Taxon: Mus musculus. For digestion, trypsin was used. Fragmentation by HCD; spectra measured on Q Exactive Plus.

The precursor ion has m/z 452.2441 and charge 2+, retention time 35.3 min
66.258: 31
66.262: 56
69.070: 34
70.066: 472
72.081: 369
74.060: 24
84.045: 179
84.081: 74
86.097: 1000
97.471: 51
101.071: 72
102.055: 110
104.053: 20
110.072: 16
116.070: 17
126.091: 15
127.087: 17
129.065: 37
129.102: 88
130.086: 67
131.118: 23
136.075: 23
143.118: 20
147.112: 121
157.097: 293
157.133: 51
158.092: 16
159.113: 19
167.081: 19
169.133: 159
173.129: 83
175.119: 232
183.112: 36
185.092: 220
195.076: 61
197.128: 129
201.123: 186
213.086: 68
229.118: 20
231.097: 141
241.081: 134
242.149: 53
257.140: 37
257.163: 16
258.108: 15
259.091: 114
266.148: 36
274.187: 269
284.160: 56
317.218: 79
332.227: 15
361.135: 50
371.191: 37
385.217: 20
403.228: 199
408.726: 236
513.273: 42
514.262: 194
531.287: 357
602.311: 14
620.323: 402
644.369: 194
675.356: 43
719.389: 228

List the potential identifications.
SPVSSEGIK (prob. 99%)

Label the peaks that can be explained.
70.066: P immonium
72.081: V immonium
84.045: E-H2O immonium
84.081: K-NH3 immonium
86.097: L/I immonium
102.055: E immonium
129.102: y1-H2O
130.086: y1-NH3
147.112: y1
157.097: a2
167.081: b2-H2O
169.133: int(PV-CO)
185.092: b2
197.128: int(PV)
266.148: b3-H2O
284.160: b3
317.218: y3
361.135: int(SSEG)
371.191: b4
408.726: y8²⁺
602.311: y6-H2O
620.323: y6
719.389: y7

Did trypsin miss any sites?
No missed sites.

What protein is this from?
Solute carrier family 12 member 5 (Slc12a5, Q91V14), residues 1044 to 1052.

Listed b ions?
b2, b3 and b4.

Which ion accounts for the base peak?
The identity of the m/z 86.097 peak is L/I immonium: the immonium ion of leucine or isoleucine.